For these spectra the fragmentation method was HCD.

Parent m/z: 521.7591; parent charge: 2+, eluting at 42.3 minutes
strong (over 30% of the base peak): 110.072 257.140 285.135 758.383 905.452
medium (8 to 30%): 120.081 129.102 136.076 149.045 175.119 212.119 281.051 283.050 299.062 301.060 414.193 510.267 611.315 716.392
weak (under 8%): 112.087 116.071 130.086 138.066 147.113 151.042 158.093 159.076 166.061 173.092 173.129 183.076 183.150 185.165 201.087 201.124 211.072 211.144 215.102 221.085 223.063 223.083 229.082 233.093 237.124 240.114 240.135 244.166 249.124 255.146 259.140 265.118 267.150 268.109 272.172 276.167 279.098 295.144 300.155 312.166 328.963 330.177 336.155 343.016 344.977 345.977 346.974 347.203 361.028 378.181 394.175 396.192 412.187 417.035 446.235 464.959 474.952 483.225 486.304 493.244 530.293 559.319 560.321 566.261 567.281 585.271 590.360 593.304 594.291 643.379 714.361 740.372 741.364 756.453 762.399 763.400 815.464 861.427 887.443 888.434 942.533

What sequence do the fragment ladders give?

For precursor m/z 521.7591 and charge 2+: neutral mass 1041.504 Da.

Beginning at water plus a proton (19.018), read the y ions from the C-terminus:
y1 175.119: +156.101 = R
y2 276.167: +101.048 = T
y3 347.203: +71.036 = A
y4 510.267: +163.064 = Y
y5 611.315: +101.048 = T
y6 758.383: +147.068 = F
y7 905.452: +147.069 = F
The last y ion falls 137.06 short of MH+, which corresponds to H

Calculated mass 1041.503 Da; matched peptide HFFTYATR.

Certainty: 99%
Peaks accounted for: imm H (110.07), imm R-NH3 (112.09), imm F (120.08), imm Y (136.08), y(1)-NH3 (158.09), internal AT (173.09), y(1) (175.12), internal TY-CO (237.12), internal FT (249.12), a(2) (257.14), y(2)-NH3 (259.14), internal TY (265.12), internal FF-CO (267.15), y(2) (276.17), b(2) (285.14), internal FF (295.14), y(3)-NH3 (330.18), internal TYA (336.16), y(3) (347.20), internal FFT-H2O (378.18), internal FTY-H2O (394.18), internal FFT (396.19), internal FTY (412.19), b(3)-H2O (414.19), internal FTYA (483.23), y(4)-NH3 (493.24), y(4) (510.27), y(5)-H2O (593.30), y(5)-NH3 (594.29), y(5) (611.32), y(6)-H2O (740.37), y(6) (758.38), y(7)-H2O (887.44), y(7) (905.45)